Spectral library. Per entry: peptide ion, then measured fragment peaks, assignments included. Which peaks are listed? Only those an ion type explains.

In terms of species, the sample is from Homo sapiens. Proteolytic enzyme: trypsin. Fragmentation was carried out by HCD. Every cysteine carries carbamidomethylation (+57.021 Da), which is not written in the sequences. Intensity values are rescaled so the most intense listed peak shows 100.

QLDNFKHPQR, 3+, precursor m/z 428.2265
BEGIN PEAKS
<728.371, 6> "b6-H2O"
<665.388, 8> "y5"
<601.268, 5> "b5-NH3"
<600.277, 7> "b5-H2O"
<537.292, 41> "y4"
<521.266, 18> "y8 2+"
<519.284, 4> "y4-H2O"
<512.754, 9> "y8-NH3 2+"
<464.254, 10> "y7 2+ M+1"
<463.753, 9> "y7 2+"
<455.238, 4> "y7-NH3 2+"
<454.196, 4> "b4-NH3"
<453.206, 8> "b4-H2O"
<422.555, 49> "precursor-NH3 3+"
<422.223, 29> "precursor-H2O 3+"
<406.730, 10> "y6 2+"
<400.231, 100> "y3"
<383.205, 6> "y3-NH3"
<382.220, 4> "y3-H2O"
<339.167, 5> "b3-H2O"
<333.197, 4> "y5 2+"
<303.178, 9> "y2"
<276.171, 6> "internal FK"
<269.149, 16> "y4 2+"
<230.078, 11> "internal DN"
<226.120, 5> "internal PQ"
<225.124, 9> "b2-NH3"
<224.139, 6> "b2-H2O"
<214.155, 10> "a2"
<200.619, 24> "y3 2+"
<175.119, 39> "y1"
<120.081, 12> "Imm-F"
<112.087, 4> "Imm-R-NH3"
<110.072, 70> "Imm-H"
<101.072, 9> "a1"
END PEAKS
Est. probability: 99%

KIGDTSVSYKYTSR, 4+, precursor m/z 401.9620
BEGIN PEAKS
<904.453, 12> "y7"
<817.419, 10> "y6"
<654.356, 55> "y5"
<637.334, 4> "y5-NH3"
<602.315, 12> "b6"
<584.303, 14> "b6-H2O"
<574.318, 5> "a6"
<542.262, 4> "internal SYKY"
<526.262, 100> "y4"
<515.287, 7> "b5"
<502.264, 9> "y8 2+"
<497.273, 13> "b5-H2O"
<452.730, 36> "y7 2+"
<414.236, 10> "b4"
<409.214, 9> "y6 2+"
<363.198, 39> "y3"
<327.682, 21> "y5 2+"
<319.169, 12> "y5-NH3 2+"
<292.166, 9> "internal YK"
<262.151, 11> "y2"
<251.102, 5> "internal SY"
<245.125, 7> "y2-NH3"
<242.186, 4> "b2"
<223.108, 61> "internal SY-CO"
<214.192, 5> "a2"
<189.087, 6> "internal TS"
<187.108, 8> "internal SV"
<175.119, 26> "y1"
<171.113, 7> "internal IG"
<171.077, 9> "internal TS-H2O"
<159.113, 24> "internal SV-CO"
<158.093, 6> "y1-NH3"
<141.102, 5> "b3-H2O 2+"
<136.076, 53> "Imm-Y"
<112.087, 5> "Imm-R-NH3"
END PEAKS
Est. probability: 99%

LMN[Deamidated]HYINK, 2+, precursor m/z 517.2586
BEGIN PEAKS
<920.430, 37> "y7"
<887.409, 12> "b7"
<789.388, 87> "y6"
<773.367, 33> "b6"
<674.363, 46> "y5"
<660.280, 79> "b5"
<632.287, 38> "a5"
<547.197, 25> "internal MN[Deamidated]HY"
<537.303, 47> "y4"
<497.218, 28> "b4"
<469.223, 21> "a4"
<460.718, 55> "y7 2+"
<416.155, 69> "internal N[Deamidated]HY"
<414.213, 11> "internal HYI"
<395.198, 31> "y6 2+"
<384.133, 20> "internal MN[Deamidated]H"
<374.239, 26> "y3"
<360.159, 8> "b3"
<337.684, 25> "y5 2+"
<301.129, 18> "internal HY"
<273.133, 8> "internal HY-CO"
<261.155, 56> "y2"
<253.093, 44> "internal N[Deamidated]H"
<244.128, 21> "y2-NH3"
<225.098, 11> "internal N[Deamidated]H-CO"
<217.137, 100> "a2"
<147.113, 41> "y1"
<136.076, 8> "Imm-Y"
<130.086, 32> "y1-NH3"
<129.102, 84> "y1-H2O"
<110.072, 24> "Imm-H"
END PEAKS
Est. probability: 99%

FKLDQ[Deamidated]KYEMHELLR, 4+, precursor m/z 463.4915
BEGIN PEAKS
<927.473, 11> "y7"
<732.355, 12> "y11 2+ M+1"
<731.851, 12> "y11 2+"
<667.389, 25> "y5"
<665.341, 10> "y10-H2O 2+"
<568.965, 22> "y13 3+ M+1"
<568.633, 16> "y13 3+"
<545.772, 35> "y8 2+"
<530.330, 59> "y4"
<526.267, 27> "y12 3+ M+1"
<525.935, 17> "y12 3+"
<504.283, 23> "b4"
<401.287, 32> "y3"
<399.718, 24> "y6 2+"
<334.197, 25> "y5 2+"
<288.203, 13> "y2"
<276.167, 12> "b2"
<186.124, 69> "b3-H2O 2+"
<175.119, 32> "y1"
<136.076, 34> "Imm-Y"
<120.081, 100> "Imm-F"
<110.072, 39> "Imm-H"
END PEAKS
Est. probability: 99%